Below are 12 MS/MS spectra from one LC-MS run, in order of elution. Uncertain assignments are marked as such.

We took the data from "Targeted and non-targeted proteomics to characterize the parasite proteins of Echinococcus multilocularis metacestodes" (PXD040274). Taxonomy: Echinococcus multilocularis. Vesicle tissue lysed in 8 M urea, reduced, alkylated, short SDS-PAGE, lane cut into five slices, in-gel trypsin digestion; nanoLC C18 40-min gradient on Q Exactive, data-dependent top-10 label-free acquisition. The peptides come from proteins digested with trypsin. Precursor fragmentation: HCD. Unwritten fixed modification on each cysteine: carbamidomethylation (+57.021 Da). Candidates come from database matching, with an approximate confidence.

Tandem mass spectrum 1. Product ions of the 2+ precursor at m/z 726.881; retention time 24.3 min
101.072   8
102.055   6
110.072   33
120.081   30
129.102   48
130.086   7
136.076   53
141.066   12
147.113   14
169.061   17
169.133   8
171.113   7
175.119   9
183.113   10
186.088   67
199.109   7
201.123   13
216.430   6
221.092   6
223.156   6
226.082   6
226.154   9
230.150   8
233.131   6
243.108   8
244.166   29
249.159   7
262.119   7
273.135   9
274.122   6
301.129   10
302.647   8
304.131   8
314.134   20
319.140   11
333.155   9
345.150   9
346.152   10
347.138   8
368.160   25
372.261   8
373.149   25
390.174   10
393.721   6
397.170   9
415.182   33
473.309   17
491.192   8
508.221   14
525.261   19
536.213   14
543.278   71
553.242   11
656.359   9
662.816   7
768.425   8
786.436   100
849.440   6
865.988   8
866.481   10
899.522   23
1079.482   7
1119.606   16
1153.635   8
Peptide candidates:
1. ANFGYIPTDTKPK selected as M+1	0.99
Peak assignments:
120.08 immonium F
129.10 y_1-H2O
130.09 y_1-NH3
136.08 immonium Y
147.11 y_1
169.06 b_2-NH3
171.11 int PT-CO
186.09 b_2
199.11 int PT
221.09 int GY
226.15 y_2-H2O
230.15 int TK
244.17 y_2
262.12 int NF
314.13 int PTD
319.14 int NFG
333.16 b_3
368.16 int FGY
372.26 y_3
373.15 b_4-NH3
390.17 b_4
393.72 y_7++
415.18 int PTDT
473.31 y_4
536.21 b_5-NH3
543.28 int PTDTK
553.24 b_5
768.43 y_7-H2O
786.44 y_7
899.52 y_8
1119.61 y_10

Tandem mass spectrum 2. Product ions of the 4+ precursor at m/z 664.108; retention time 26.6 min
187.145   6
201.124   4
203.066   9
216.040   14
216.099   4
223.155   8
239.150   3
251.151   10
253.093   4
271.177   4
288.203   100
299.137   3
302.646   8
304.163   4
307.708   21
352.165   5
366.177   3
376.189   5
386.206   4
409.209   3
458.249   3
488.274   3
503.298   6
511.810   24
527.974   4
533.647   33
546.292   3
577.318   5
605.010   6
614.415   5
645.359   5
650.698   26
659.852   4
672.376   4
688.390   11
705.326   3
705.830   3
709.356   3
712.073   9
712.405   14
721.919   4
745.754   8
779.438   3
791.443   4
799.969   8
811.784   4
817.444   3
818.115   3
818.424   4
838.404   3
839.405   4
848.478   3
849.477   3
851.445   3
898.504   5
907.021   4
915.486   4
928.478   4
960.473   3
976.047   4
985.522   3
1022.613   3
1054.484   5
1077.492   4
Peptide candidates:
1. SDNTTAIHVDVRPSHPPVDVAIRR selected as M+1	0.90
Peak assignments:
203.07 b_2
216.10 int NT
223.16 int IH-CO
251.15 int IH
307.71 y_5++
352.17 int HVD
409.21 int PPVD
503.30 y_9-NH3++
511.81 y_9++
533.65 y_14+++
605.01 y_16+++
614.42 y_5
650.70 y_17+++
672.38 y_12++
688.39 y_18+++
712.07 y_19+++
712.41 y_6-NH3
745.75 y_20+++
779.44 y_21+++
791.44 y_14-NH3++
799.97 y_14++
817.44 y_22+++
848.48 y_15-H2O++
898.50 y_16-NH3++
907.02 y_16++
1022.61 y_9
1054.48 b_10

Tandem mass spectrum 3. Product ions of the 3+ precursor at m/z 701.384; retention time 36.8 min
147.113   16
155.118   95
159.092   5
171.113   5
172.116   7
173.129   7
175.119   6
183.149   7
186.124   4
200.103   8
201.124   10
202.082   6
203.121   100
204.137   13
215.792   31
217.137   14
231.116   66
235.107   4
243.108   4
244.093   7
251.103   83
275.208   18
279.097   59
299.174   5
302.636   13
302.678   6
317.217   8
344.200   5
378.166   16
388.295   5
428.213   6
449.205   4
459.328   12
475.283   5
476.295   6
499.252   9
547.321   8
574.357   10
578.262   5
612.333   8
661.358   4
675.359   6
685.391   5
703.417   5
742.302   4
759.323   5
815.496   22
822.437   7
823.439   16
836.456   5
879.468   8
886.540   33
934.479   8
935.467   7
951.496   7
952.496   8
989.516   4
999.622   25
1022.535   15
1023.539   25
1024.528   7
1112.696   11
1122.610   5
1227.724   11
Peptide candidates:
1. VMLSGGSNQDLLAIQDAIKK selected as M+1	0.99
Peak assignments:
147.11 y_1
202.08 int SGG
203.12 a_2
231.12 b_2
275.21 y_2
344.20 b_3
388.30 y_3
428.21 int AIQD
459.33 y_4
574.36 y_5
685.39 y_6-NH3
815.50 y_7
879.47 y_17++
886.54 y_8
999.62 y_9
1112.70 y_10
1227.72 y_11

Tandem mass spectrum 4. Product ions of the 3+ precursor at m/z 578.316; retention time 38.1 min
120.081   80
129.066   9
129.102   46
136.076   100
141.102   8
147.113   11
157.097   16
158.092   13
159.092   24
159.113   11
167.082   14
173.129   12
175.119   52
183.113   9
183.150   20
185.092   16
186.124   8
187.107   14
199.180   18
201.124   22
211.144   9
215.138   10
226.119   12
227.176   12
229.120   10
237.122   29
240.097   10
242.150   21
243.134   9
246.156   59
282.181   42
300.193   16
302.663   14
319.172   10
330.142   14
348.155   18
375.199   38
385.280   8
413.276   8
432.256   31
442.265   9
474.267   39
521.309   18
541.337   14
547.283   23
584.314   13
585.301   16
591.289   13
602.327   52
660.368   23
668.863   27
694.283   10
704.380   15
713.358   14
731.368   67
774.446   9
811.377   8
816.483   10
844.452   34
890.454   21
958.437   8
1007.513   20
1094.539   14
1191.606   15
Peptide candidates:
1. VSLLQPSYLEQVEAR selected as M+1	0.99
Peak assignments:
136.08 immonium Y
157.10 int PS-CO
158.09 y_1-NH3
159.11 a_2
167.08 int PS-H2O
173.13 int SL-CO
175.12 y_1
183.11 int SL-H2O
185.09 int PS
187.11 b_2
199.18 int LL-CO
201.12 int SL
215.14 int LE-CO
226.12 int QP
227.18 int LL
229.12 int VE
242.15 int LQ
243.13 int LE
246.16 y_2
282.18 b_3-H2O
300.19 b_3
330.14 int PSY-H2O
348.16 int PSY
375.20 y_3
385.28 a_4
413.28 b_4
442.27 int SLLQ
474.27 y_4
541.34 b_5
584.31 y_5-H2O
585.30 y_5-NH3
602.33 y_5
713.36 y_6-H2O
731.37 y_6
844.45 y_7
1007.51 y_8
1094.54 y_9
1191.61 y_10

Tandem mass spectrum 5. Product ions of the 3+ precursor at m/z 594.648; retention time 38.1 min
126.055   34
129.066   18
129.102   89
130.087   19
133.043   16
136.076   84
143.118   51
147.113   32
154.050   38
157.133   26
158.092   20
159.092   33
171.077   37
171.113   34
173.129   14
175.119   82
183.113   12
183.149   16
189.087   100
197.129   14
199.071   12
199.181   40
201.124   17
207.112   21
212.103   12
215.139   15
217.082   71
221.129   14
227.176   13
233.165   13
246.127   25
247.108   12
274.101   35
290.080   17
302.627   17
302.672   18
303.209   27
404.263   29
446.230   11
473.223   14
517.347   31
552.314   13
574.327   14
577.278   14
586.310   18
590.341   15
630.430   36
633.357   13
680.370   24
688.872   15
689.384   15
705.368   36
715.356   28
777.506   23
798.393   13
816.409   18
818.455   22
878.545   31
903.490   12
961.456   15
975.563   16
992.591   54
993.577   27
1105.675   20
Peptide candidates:
1. RNAMLETFIDTWRK selected as M+1	0.99
Peak assignments:
129.10 y_1-H2O
130.09 y_1-NH3
147.11 y_1
159.09 immonium W
303.21 y_2
473.22 b_4
586.31 b_5
590.34 y_4
705.37 y_5
715.36 b_6
798.39 b_7-H2O
816.41 b_7
818.46 y_6

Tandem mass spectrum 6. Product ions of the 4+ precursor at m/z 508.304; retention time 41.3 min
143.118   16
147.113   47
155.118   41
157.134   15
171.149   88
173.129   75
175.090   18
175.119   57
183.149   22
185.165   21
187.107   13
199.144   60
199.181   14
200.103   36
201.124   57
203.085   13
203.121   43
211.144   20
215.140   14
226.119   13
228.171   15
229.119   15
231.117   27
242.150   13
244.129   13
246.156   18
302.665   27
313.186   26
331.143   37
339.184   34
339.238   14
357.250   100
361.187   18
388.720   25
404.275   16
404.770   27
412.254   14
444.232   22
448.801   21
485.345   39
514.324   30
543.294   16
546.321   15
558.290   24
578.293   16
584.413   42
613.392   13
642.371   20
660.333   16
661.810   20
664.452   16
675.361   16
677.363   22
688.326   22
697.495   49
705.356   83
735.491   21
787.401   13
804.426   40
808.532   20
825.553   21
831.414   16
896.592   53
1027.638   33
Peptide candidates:
1. VTDKNFVVVMAQIVKPLK selected as M+1	0.99
Peak assignments:
147.11 y_1
171.15 int VV-CO
173.13 a_2
175.09 int MA-CO
183.15 int PL-CO
199.14 int VV
200.10 int AQ
201.12 b_2
203.09 int MA
203.12 int VM-CO
211.14 int PL
228.17 int VK
231.12 int VM
242.15 int QI
244.13 int DK
313.19 int AQI
331.14 int MAQ
339.24 y_3-H2O
357.25 y_3
361.19 int NFV
404.77 y_7-NH3++
412.25 int AQIV
448.80 y_8++
485.35 y_4
514.32 y_9++
558.29 b_5
584.41 y_5
613.39 y_11++
677.36 a_6
688.33 b_6-NH3
697.50 y_6
705.36 b_6
787.40 b_7-NH3
804.43 b_7
808.53 y_7-NH3
825.55 y_7
896.59 y_8
1027.64 y_9

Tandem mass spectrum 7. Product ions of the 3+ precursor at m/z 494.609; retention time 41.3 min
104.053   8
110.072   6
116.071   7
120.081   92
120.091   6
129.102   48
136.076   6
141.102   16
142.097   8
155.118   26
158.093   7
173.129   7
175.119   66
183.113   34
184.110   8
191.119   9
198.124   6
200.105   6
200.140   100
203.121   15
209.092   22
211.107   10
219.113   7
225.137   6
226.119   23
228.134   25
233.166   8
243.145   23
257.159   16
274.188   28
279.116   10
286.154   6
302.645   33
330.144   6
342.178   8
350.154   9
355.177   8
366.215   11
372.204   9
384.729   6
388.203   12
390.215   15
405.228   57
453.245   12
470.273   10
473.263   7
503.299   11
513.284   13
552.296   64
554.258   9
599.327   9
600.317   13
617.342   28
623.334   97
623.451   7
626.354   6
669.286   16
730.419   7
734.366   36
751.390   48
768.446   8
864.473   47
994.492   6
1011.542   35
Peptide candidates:
1. NLNKFIQAFMVR selected as M+1	0.99
Peak assignments:
104.05 immonium M
120.08 immonium F
158.09 y_1-NH3
175.12 y_1
191.12 int AF-CO
200.11 int QA
200.14 a_2
203.12 y_3++
211.11 b_2-NH3
219.11 int AF
228.13 b_2
243.15 int NK
257.16 y_2-NH3
274.19 y_2
279.12 int FM
342.18 b_3
350.15 int AFM
388.20 y_3-NH3
390.22 int NKF
405.23 y_3
453.25 b_4-NH3
470.27 b_4
503.30 int LNKF
552.30 y_4
599.33 b_5-H2O
600.32 b_5-NH3
617.34 b_5
623.33 y_5
730.42 b_6
734.37 y_6-NH3
751.39 y_6
864.47 y_7
1011.54 y_8

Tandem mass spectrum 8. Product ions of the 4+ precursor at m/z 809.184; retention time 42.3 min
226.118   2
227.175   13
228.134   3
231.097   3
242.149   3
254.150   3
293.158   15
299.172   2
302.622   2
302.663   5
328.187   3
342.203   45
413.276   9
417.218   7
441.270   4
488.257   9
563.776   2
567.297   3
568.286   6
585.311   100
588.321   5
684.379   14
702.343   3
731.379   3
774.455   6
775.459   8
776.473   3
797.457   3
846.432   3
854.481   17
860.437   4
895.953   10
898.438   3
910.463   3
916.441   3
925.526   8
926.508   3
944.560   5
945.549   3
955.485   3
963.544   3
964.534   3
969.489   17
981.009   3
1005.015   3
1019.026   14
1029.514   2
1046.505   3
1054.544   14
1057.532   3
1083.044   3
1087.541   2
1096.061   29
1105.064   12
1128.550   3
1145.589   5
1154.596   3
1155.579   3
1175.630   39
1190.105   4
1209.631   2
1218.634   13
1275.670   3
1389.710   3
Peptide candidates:
1. TESVERPSLEVLQNHAFVATVAGLVPAGANR selected as M+1	0.99
Peak assignments:
226.12 int PAG
228.13 int VAG
231.10 b_2
242.15 int LQ
293.16 y_6++
342.20 int LEV
417.22 y_4
488.26 y_5
568.29 y_6-NH3
585.31 y_6
684.38 y_7
702.34 b_6
797.46 y_8
854.48 y_9
860.44 b_15++
895.95 b_16++
925.53 y_10
969.49 b_17++
1019.03 b_18++
1054.54 b_19++
1096.06 b_20-H2O++
1105.06 b_20++
1128.55 b_10
1145.59 b_21-H2O++
1154.60 b_21++
1190.11 b_22++
1218.63 b_23++

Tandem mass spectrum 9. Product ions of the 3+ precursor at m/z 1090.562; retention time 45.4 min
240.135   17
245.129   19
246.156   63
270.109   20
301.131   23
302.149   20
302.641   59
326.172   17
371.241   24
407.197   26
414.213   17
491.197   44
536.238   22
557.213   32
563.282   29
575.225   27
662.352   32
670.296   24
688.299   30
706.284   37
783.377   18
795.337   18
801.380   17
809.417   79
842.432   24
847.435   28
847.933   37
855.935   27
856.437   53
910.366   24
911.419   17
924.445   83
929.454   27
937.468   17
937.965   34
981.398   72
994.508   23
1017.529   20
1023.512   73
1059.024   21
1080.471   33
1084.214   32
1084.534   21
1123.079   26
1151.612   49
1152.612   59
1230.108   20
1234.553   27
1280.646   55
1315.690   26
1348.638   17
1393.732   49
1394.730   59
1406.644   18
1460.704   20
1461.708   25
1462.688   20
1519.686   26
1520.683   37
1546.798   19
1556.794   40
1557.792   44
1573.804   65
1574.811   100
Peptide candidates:
1. AFTASCPLDRDILLHYLEKVDFVSTEAR selected as M+3	0.99
Peak assignments:
246.16 y_2
302.15 b_3-H2O
326.17 int PLD
414.21 int LHY
563.28 y_5
662.35 y_6
809.42 y_7
847.44 y_14++
847.93 y_14++ 13C
855.94 b_15++
856.44 b_15++ 13C
924.45 y_8
937.47 b_16++
937.97 b_16++ 13C
1023.51 y_9
1151.61 y_10
1152.61 y_19++
1234.55 b_11
1280.65 y_11
1393.73 y_12
1394.73 y_12 13C
1460.70 b_13
1461.71 b_13 13C
1546.80 b_27++
1556.79 y_13
1557.79 y_13 13C
1573.80 b_14
1574.81 b_14 13C

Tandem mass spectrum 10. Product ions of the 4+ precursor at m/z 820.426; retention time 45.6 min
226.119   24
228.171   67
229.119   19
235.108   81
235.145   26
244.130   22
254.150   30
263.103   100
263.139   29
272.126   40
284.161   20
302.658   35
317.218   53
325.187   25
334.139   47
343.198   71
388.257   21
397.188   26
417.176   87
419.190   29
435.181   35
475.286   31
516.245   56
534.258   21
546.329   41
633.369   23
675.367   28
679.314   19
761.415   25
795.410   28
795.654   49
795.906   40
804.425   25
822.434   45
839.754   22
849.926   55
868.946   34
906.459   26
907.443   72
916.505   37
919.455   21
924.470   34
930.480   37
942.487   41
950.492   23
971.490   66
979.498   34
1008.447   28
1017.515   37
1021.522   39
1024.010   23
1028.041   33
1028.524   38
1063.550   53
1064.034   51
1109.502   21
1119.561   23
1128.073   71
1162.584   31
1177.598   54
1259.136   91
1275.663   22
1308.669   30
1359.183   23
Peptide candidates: none found

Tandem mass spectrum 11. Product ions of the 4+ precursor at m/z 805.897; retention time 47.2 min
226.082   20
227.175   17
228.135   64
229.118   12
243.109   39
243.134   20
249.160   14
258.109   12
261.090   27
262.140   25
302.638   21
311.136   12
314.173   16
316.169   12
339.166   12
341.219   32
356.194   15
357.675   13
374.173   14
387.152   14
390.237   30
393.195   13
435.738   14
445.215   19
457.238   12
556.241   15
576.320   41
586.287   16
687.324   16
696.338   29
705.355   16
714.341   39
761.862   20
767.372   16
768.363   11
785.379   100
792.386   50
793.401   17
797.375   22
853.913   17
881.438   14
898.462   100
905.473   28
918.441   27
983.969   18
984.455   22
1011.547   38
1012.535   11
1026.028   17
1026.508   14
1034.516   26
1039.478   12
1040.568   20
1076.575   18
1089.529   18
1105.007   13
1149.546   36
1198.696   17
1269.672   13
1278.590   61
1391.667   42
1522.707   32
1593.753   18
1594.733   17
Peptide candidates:
1. AKGAEEQALLNQMELAMLEDELSEWKDK selected as M+1	0.99
Peak assignments:
227.18 int LL
228.14 int LN
243.11 int NQ
243.13 int EL
258.11 int EQ
261.09 int ME
262.14 y_2
314.17 int ELA
316.17 int LAM
341.22 int LLN
356.19 int LNQ
357.68 b_7++
374.17 int MEL
387.15 int EEQ
390.24 y_3
393.20 b_8++
457.24 b_5
576.32 y_4
586.29 b_6
687.32 y_11-H2O++
696.34 y_11++
705.36 y_5
714.34 b_7
761.86 y_12++
767.37 b_8-H2O
768.36 b_8-NH3
785.38 b_8
792.39 y_6
797.38 y_13++
853.91 y_14++
881.44 b_9-NH3
898.46 b_9
905.47 y_7
918.44 y_15++
983.97 y_16++
1011.55 b_10
1034.52 y_8
1039.48 y_17-NH3++
1105.01 y_18++
1149.55 y_9
1278.59 y_10
1391.67 y_11
1522.71 y_12
1593.75 y_13

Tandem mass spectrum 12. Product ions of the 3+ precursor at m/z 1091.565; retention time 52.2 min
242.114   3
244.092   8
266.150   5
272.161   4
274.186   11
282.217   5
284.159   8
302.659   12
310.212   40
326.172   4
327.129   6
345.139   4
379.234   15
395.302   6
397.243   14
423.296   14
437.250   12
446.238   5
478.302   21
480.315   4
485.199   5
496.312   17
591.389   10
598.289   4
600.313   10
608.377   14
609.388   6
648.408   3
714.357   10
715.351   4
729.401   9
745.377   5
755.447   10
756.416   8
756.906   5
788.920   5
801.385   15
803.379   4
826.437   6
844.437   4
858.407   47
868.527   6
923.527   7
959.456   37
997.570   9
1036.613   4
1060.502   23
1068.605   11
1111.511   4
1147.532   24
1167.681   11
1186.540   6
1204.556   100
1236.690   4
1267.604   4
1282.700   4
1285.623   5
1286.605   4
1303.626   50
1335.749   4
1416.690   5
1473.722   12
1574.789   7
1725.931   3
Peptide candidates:
1. SVPLVIGQFLEAVDQTTGIVGSTTGSNYYVR selected as M+1	0.90
2. SVPLVIGQFLEAVDQ[Deamidated]TTGIVGSTTGSNYYVR	0.10
A deamidated peptide is hard to tell from a heavier isotope of the unmodified one.
Peak assignments for the first candidate:
244.09 int DQ
266.15 b_3-H2O
272.16 int TGI
274.19 y_2
284.16 b_3
310.21 int VPL
327.13 int DQT-H2O
345.14 int DQT
379.23 b_4-H2O
397.24 b_4
423.30 int PLVI
437.25 y_3
446.24 int IGQF
478.30 b_5-H2O
480.32 int PLVIG
496.31 b_5
591.39 b_6-H2O
600.31 y_4
608.38 int PLVIGQ
609.39 b_6
648.41 b_7-H2O
714.36 y_5
801.39 y_6
858.41 y_7
923.53 b_9-H2O
959.46 y_8
1036.61 b_10-H2O
1060.50 y_9
1147.53 y_10
1186.54 y_11-H2O
1204.56 y_11
1236.69 b_12-H2O
1285.62 y_12-H2O
1286.61 y_12-NH3
1303.63 y_12
1335.75 b_13-H2O
1473.72 y_14
1574.79 y_15